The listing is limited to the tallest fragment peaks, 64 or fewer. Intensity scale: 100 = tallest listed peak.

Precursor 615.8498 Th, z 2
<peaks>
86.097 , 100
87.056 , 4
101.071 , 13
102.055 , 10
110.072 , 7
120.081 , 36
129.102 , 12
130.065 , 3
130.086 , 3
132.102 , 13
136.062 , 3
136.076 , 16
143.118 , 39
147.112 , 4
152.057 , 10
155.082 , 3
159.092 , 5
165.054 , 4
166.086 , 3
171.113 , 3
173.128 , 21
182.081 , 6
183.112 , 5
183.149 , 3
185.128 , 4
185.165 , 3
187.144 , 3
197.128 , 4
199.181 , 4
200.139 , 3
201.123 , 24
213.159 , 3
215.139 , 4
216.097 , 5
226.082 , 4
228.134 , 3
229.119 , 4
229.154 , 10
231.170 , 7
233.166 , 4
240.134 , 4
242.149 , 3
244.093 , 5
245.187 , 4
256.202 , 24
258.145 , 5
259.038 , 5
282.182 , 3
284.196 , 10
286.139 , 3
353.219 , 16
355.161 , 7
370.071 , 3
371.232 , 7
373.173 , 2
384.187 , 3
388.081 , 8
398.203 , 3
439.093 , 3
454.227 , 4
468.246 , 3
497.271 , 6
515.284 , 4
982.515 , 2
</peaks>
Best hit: LSQSVIDGVTVL
Probability: 75%
Alternatives: -
Ions assigned: L/I immonium at 86.097 | Q immonium at 101.071 | y1 at 132.102 | a2 at 173.128 | b2-H2O at 183.112 | b2 at 201.123 | y2-H2O at 213.159 | y2 at 231.170 | internal GVT-H2O at 240.134 | internal GVT at 258.145 | internal IDG at 286.139 | internal DGVT at 373.173 | b4-H2O at 398.203 | b5-H2O at 497.271 | b5 at 515.284 | b10-H2O at 982.515

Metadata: The sample was taken from Mus musculus. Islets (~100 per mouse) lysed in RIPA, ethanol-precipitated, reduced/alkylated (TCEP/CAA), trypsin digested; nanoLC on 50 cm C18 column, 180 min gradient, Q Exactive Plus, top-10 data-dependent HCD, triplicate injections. Recorded for this sample: strain: NOD; material: pancreatic islets. The proteins were cleaved with trypsin. The peak lists were processed by MaxQuant, which moves fragments of known charge to their 1+ m/z.